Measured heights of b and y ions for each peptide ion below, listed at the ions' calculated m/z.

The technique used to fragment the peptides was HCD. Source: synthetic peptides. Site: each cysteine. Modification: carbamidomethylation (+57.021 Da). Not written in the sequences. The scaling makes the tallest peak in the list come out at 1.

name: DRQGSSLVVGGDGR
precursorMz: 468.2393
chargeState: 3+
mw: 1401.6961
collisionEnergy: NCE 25
moz: [175.119, 232.140, 272.135, 280.643, 330.177, 347.167, 372.685, 404.189, 422.220, 461.210, 471.754, 500.265, 560.279, 631.279, 659.347, 744.363, 843.432, 942.500]
ab: [0.04, 0.20, 0.01, 0.17, 0.02, 0.04, 0.10, 0.20, 0.10, 1.00, 0.01, 0.01, 0.65, 0.14, 0.11, 0.66, 0.59, 0.01]
ion: ["y1", "y2", "b2", "y6++", "y7++", "y3", "b7++", "y4", "b8++", "y5", "b9++", "b10++", "y6", "b6", "y7", "b7", "b8", "b9"]

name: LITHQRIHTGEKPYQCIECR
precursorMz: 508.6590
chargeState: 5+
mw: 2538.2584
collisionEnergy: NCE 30
moz: [175.119, 227.175, 335.150, 464.192, 577.276, 643.852, 655.004, 692.335, 737.307, 770.848]
ab: [0.10, 0.12, 0.49, 1.00, 0.35, 0.13, 0.13, 0.29, 0.28, 0.12]
ion: ["y1", "b2", "y2", "y3", "y4", "b11++", "b16+++", "y16+++", "y5", "y12++"]

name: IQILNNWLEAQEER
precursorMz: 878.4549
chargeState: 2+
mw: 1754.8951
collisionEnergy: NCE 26
moz: [175.119, 242.150, 304.162, 355.234, 433.204, 468.318, 561.263, 582.361, 632.300, 757.884, 761.342, 874.427, 882.483, 1060.506, 1174.549, 1288.592, 1401.676, 1514.760]
ab: [0.08, 1.00, 0.09, 0.63, 0.15, 0.09, 0.13, 0.06, 0.25, 0.11, 0.37, 0.34, 0.08, 0.21, 0.19, 0.43, 0.42, 0.27]
ion: ["y1", "b2", "y2", "b3", "y3", "b4", "y4", "b5", "y5", "y12++", "y6", "y7", "b7", "y8", "y9", "y10", "y11", "y12"]

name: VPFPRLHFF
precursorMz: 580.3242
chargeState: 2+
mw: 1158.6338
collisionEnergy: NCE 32
moz: [166.086, 197.128, 313.155, 344.197, 424.250, 497.785, 530.790, 816.452, 847.494, 963.520, 1060.573]
ab: [1.00, 0.19, 0.09, 0.48, 0.19, 0.10, 0.29, 0.60, 0.12, 0.19, 0.12]
ion: ["y1", "b2", "y2", "b3", "b7++", "b8++", "y8++", "y6", "b7", "y7", "y8"]

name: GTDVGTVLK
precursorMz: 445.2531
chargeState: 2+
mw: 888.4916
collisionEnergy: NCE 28
moz: [147.113, 159.076, 260.197, 274.103, 308.705, 359.265, 366.219, 373.172, 416.742, 430.193, 460.313, 517.334, 531.241, 616.403, 630.309, 731.430, 743.393, 832.477]
ab: [0.15, 0.34, 0.21, 0.26, 0.01, 0.08, 0.01, 0.09, 0.03, 0.01, 0.08, 1.00, 0.01, 0.43, 0.01, 0.94, 0.01, 0.01]
ion: ["y1", "b2", "y2", "b3", "y6++", "y3", "y7++", "b4", "y8++", "b5", "y4", "y5", "b6", "y6", "b7", "y7", "b8", "y8"]

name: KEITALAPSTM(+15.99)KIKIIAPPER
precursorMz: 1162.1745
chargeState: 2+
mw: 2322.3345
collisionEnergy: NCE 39
moz: [175.119, 258.145, 371.229, 472.277, 498.267, 543.314, 569.304, 656.394, 656.398, 682.388, 727.435, 795.472, 923.567, 1164.746]
ab: [0.37, 0.21, 0.26, 0.08, 1.00, 0.34, 0.36, 0.15, 0.15, 0.28, 0.15, 0.22, 0.34, 0.11]
ion: ["y1", "b2", "b3", "b4", "y4", "b5", "y5", "y11++", "b6", "y6", "b7", "y7", "y8", "y10"]

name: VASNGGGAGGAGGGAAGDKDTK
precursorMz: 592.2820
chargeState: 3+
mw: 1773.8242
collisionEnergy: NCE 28
moz: [171.113, 248.160, 258.145, 363.187, 372.188, 429.209, 488.738, 491.282, 552.768, 581.278, 616.797, 645.308, 663.331, 673.818, 702.329, 734.368, 759.351, 764.343, 976.469, 1047.506, 1104.528, 1161.549]
ab: [0.02, 0.29, 0.21, 0.02, 0.04, 0.05, 0.05, 0.03, 0.08, 0.32, 0.13, 0.29, 0.07, 0.42, 1.00, 0.05, 0.83, 0.05, 0.07, 0.02, 0.03, 0.07]
ion: ["b2", "y2", "b3", "y3", "b4", "b5", "y11++", "y4", "y13++", "y14++", "y15++", "y16++", "y6", "y17++", "y18++", "y7", "y19++", "b20++", "y11", "y12", "y13", "y14"]

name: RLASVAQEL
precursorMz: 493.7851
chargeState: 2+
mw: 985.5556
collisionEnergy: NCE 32
moz: [132.102, 261.145, 264.169, 270.192, 299.687, 341.230, 363.716, 389.203, 428.262, 527.330, 598.367, 726.426, 855.468]
ab: [0.33, 0.06, 0.02, 0.01, 0.16, 0.04, 0.01, 0.02, 0.14, 0.92, 0.97, 1.00, 0.34]
ion: ["y1", "y2", "b5++", "b2", "b6++", "b3", "b7++", "y3", "b4", "b5", "b6", "b7", "b8"]

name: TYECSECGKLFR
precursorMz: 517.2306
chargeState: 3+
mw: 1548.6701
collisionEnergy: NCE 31
moz: [175.119, 265.118, 322.187, 390.713, 394.161, 435.271, 455.234, 498.750, 563.366, 578.766, 620.388, 643.287, 724.818, 780.419, 909.461, 996.493, 1156.524]
ab: [0.22, 0.35, 0.15, 0.14, 0.04, 0.21, 0.06, 0.31, 0.06, 0.84, 0.24, 1.00, 0.21, 0.31, 0.16, 0.36, 0.06]
ion: ["y1", "b2", "y2", "y6++", "b3", "y3", "y7++", "y8++", "y4", "y9++", "y5", "y10++", "y11++", "y6", "y7", "y8", "y9"]

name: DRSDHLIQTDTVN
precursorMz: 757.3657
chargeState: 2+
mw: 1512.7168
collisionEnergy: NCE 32
moz: [133.061, 232.129, 272.135, 333.177, 359.167, 362.672, 419.214, 448.204, 474.194, 483.244, 533.767, 549.251, 591.281, 611.253, 641.805, 691.339, 724.337, 790.394, 837.421, 965.480, 1040.537, 1066.528, 1181.555, 1282.602, 1381.671]
ab: [0.20, 0.17, 0.03, 0.03, 0.03, 0.30, 0.20, 0.01, 0.29, 0.68, 0.19, 0.04, 1.00, 0.36, 0.51, 0.07, 0.53, 0.01, 0.83, 0.29, 0.01, 0.05, 0.17, 0.08, 0.02]
ion: ["y1", "y2", "b2", "y3", "b3", "b6++", "b7++", "y4", "b4", "b8++", "b9++", "y5", "b10++", "b5", "b11++", "b12++", "b6", "y7", "b7", "b8", "y9", "b9", "b10", "b11", "b12"]

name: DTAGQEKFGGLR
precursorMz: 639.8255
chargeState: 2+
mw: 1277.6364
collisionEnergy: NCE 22
moz: [175.119, 217.082, 345.140, 402.246, 473.199, 496.270, 531.788, 549.314, 582.312, 602.242, 677.409, 730.337, 806.452, 877.405, 934.510, 991.532, 1062.569]
ab: [0.18, 0.05, 0.04, 0.12, 0.07, 0.32, 0.53, 0.25, 1.00, 0.15, 0.21, 0.06, 0.19, 0.05, 0.05, 0.08, 0.07]
ion: ["y1", "b2", "b4", "y4", "b5", "y9++", "y10++", "y5", "y11++", "b6", "y6", "b7", "y7", "b8", "y8", "y9", "y10"]

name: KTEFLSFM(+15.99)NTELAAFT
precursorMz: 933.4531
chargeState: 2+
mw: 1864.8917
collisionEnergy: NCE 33
moz: [120.066, 230.150, 267.134, 338.171, 359.193, 409.208, 500.744, 506.261, 522.292, 557.766, 608.289, 619.345, 672.811, 706.377, 729.353, 764.871, 800.390, 853.445, 1000.481, 1114.524, 1215.571, 1344.614]
ab: [0.09, 0.07, 1.00, 0.04, 0.12, 0.02, 0.03, 0.16, 0.01, 0.04, 0.27, 0.43, 0.22, 0.15, 0.09, 0.05, 0.01, 0.09, 0.07, 0.05, 0.03, 0.04]
ion: ["y1", "b2", "y2", "y3", "b3", "y4", "b8++", "b4", "y5", "b9++", "b10++", "b5", "b11++", "b6", "b12++", "b13++", "b14++", "b7", "b8", "b9", "b10", "b11"]

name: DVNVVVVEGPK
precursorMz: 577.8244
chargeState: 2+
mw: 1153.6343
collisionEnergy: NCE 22
moz: [215.103, 244.166, 301.187, 329.146, 364.221, 413.755, 428.214, 430.230, 470.777, 520.311, 527.282, 529.298, 626.351, 628.366, 725.419, 727.435, 826.503, 854.462, 911.483, 940.546]
ab: [0.22, 0.01, 0.07, 0.45, 0.01, 0.01, 0.41, 0.05, 0.14, 0.01, 0.12, 0.12, 0.04, 0.41, 0.02, 1.00, 0.17, 0.01, 0.01, 0.38]
ion: ["b2", "y2", "y3", "b3", "y7++", "y8++", "b4", "y4", "y9++", "y10++", "b5", "y5", "b6", "y6", "b7", "y7", "y8", "b8", "b9", "y9"]

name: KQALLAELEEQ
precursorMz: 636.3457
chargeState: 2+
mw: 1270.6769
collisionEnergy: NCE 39
moz: [147.076, 257.161, 276.119, 277.687, 328.198, 377.727, 405.162, 441.282, 518.246, 554.366, 625.403, 754.446, 867.530, 996.572, 1125.615]
ab: [1.00, 0.09, 0.11, 0.01, 0.11, 0.01, 0.02, 0.16, 0.01, 0.16, 0.12, 0.25, 0.07, 0.04, 0.01]
ion: ["y1", "b2", "y2", "b5++", "b3", "b7++", "y3", "b4", "y4", "b5", "b6", "b7", "b8", "b9", "b10"]